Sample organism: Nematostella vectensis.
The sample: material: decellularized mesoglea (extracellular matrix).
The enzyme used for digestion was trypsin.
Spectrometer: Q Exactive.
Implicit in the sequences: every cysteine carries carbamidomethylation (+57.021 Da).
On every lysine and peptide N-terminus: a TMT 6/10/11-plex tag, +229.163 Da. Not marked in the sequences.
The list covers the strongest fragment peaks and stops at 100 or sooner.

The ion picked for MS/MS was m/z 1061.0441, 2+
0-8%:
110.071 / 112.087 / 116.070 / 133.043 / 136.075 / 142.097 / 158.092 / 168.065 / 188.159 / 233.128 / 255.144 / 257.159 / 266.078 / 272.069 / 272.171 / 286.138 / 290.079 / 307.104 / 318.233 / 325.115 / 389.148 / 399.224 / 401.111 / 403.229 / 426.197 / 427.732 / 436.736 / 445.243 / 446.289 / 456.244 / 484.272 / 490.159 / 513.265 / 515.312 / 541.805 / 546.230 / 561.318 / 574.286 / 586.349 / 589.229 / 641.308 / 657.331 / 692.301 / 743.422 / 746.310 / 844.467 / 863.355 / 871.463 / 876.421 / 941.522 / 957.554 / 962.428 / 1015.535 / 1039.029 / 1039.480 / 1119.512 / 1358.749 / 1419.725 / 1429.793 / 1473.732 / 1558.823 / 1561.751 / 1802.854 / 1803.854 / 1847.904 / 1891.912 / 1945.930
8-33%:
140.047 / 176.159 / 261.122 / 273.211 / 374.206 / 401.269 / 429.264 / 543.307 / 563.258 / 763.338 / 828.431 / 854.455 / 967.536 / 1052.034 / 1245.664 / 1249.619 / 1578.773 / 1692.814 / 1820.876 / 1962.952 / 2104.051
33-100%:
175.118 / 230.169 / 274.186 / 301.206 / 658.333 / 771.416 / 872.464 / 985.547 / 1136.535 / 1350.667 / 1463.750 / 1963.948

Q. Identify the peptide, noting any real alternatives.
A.
#1 AQNDITLPYLAECEVR (99%)

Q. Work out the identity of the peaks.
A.
* 112.087 = imm R-NH3
* 133.043 = imm C(cam)
* 136.075 = imm Y
* 158.092 = y1-NH3+
* 175.118 = y1+
* 230.169 = cleaved tag
* 233.128 = int(PY-CO)
* 257.159 = y2-NH3+
* 261.122 = int(PY)
* 272.069 = int(EC-H2O)
* 273.211 = a1+
* 274.186 = y2+
* 290.079 = int(EC)
* 301.206 = b1+
* 374.206 = int(LPY)
* 389.148 = int(CEV)
* 401.269 = a2+
* 403.229 = y3+
* 429.264 = b2+
* 445.243 = int(PYLA)
* 490.159 = int(AECE)
* 515.312 = a3+
* 543.307 = b3+
* 546.230 = y4-NH3+
* 563.258 = y4+
* 574.286 = int(PYLAE)
* 641.308 = b4-NH3+
* 658.333 = b4+
* 692.301 = y5+
* 743.422 = a5+
* 746.310 = y6-NH3+
* 763.338 = y6+
* 771.416 = b5+
* 844.467 = a6+
* 854.455 = b6-H2O+
* 872.464 = b6+
* 876.421 = y7+
* 957.554 = a7+
* 967.536 = b7-H2O+
* 985.547 = b7+
* 1039.480 = y8+
* 1052.034 = precursor-H2O++
* 1119.512 = y9-NH3+
* 1136.535 = y9+
* 1245.664 = b9+
* 1249.619 = y10+
* 1350.667 = y11+
* 1358.749 = b10+
* 1429.793 = b11+
* 1463.750 = y12+
* 1558.823 = b12+
* 1561.751 = y13-NH3+
* 1578.773 = y13+
* 1692.814 = y14+
* 1802.854 = y15-H2O+
* 1803.854 = y15-NH3+
* 1820.876 = y15+
* 1847.904 = b14+

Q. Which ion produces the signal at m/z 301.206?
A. The ion observed at m/z 301.206 is b1+. It represents the first residue (A), charge 1+.

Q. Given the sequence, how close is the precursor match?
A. Error -1.8 ppm vs. calculated m/z 1061.0460.

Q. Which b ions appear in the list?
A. b1, b2, b3, b4, b5, b6, b7, b9, b10, b11, b12 and b14.